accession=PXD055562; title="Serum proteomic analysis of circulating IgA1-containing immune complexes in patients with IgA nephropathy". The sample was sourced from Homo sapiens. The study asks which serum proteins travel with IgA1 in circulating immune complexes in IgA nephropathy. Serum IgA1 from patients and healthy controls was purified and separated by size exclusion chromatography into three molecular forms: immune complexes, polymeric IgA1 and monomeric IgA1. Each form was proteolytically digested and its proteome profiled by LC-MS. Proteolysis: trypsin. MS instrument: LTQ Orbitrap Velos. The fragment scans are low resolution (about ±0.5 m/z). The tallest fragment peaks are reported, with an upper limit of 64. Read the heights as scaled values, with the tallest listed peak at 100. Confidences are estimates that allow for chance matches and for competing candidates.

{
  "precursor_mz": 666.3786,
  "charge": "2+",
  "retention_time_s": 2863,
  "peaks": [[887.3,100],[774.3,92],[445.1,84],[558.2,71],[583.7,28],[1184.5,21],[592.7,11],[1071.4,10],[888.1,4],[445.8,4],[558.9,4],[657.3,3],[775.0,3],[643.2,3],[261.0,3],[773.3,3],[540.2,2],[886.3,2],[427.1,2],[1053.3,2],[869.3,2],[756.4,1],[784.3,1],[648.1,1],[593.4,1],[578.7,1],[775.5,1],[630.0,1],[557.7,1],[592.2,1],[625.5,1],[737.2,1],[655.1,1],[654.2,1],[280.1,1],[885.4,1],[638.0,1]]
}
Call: VPSYTLILPSLE
P(correct): 99%
Not ruled out: none
Formula: C63H102N12O19; Precursor mass error: +3.2 ppm; Intensity explained: 83%; Bonds covered: 4 of 11; Source protein: Apolipoprotein B-100 (APOB, P04114); Protein positions: 3292-3303; Taxon: Homo sapiens; Precursor neutral mass: 1330.743 Da; Specificity: one end was not made by the enzyme; Order taken from the database: V1-I7, P9-S10
Peaks accounted for: {"y2": 261.0, "y4-H2O": 427.1, "y4": 445.1, "y5-H2O": 540.2, "y5": 558.2, "b6-H2O": 643.2, "precursor-H2O(2+)": 657.3, "b7": 774.3, "b8": 887.3, "b10-H2O": 1053.3, "b10": 1071.4, "b11": 1184.5}